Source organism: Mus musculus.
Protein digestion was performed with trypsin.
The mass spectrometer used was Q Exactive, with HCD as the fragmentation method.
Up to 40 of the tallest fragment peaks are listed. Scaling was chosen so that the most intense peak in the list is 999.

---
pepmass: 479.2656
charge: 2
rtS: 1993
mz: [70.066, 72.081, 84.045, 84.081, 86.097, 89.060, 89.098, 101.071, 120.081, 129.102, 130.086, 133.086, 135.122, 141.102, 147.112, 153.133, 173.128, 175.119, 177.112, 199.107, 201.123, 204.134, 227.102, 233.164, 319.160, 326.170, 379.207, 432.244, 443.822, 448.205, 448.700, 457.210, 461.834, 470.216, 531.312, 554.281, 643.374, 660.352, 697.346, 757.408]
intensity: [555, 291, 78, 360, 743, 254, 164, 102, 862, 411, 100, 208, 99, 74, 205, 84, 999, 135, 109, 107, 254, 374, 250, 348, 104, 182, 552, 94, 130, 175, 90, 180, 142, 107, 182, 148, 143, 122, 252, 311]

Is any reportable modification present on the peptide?
None to report.

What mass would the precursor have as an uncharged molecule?
956.517 Da, i.e. (m/z − 1.00728) × 2.

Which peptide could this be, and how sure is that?
TVPEVIDGK (almost certain)

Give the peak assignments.
173.128 a2
86.097 immonium L/I
70.066 immonium P
379.207 y7(2+)
129.102 y1-H2O
204.134 y2
84.081 immonium K-NH3
757.408 y7
72.081 immonium V
201.123 b2
227.102 int PE
147.112 y1
531.312 y5
326.170 int VPE
554.281 int PEVID
660.352 y6
199.107 int PE-CO
319.160 y3
130.086 y1-NH3
432.244 y4
84.045 immonium E-H2O

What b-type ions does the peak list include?
b2.

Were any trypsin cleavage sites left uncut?
No site was missed.

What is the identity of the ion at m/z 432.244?
The peak at m/z 432.244 comes from y4, that is, the last 4 residues (IDGK), charge 1+.